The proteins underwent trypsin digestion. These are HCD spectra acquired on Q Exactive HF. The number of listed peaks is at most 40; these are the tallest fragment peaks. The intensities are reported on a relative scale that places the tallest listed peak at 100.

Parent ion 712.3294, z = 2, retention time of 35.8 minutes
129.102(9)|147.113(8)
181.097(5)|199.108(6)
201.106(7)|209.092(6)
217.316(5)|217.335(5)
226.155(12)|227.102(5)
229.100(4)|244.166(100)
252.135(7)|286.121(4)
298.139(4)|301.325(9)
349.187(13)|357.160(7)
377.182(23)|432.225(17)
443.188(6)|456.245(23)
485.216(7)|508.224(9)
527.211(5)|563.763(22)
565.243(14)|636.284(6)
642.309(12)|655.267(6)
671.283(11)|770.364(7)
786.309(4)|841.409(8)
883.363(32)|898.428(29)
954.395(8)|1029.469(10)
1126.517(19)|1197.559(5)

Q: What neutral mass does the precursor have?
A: 1422.644 Da = 2 × (m/z − 1.00728).

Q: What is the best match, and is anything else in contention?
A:
#1 EPAPMGAQGEPDPK (prob. 0.99)

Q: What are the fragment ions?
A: 244.166 -> y2, 898.428 -> y9, 456.245 -> y4, 377.182 -> b4-18, 563.763 -> y11(2+), 1126.517 -> y11, 565.243 -> b6-18, 642.309 -> y6, 226.155 -> y2-18, 1029.469 -> y10, 129.102 -> y1-18, 508.224 -> b5-18, 147.113 -> y1, 841.409 -> y8, 357.160 -> internal APMG, 485.216 -> internal PMGAQ, 770.364 -> y7, 201.106 -> internal PM-28, 636.284 -> b7-18, 199.108 -> a2, 209.092 -> b2-18, 1197.559 -> y12, 227.102 -> b2, 229.100 -> internal PM, 298.139 -> b3, 286.121 -> internal PMG

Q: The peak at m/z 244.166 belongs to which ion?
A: m/z 244.166, ion y2, the last 2 residues (PK), charge 1+.

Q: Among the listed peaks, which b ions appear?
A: b2 and b3.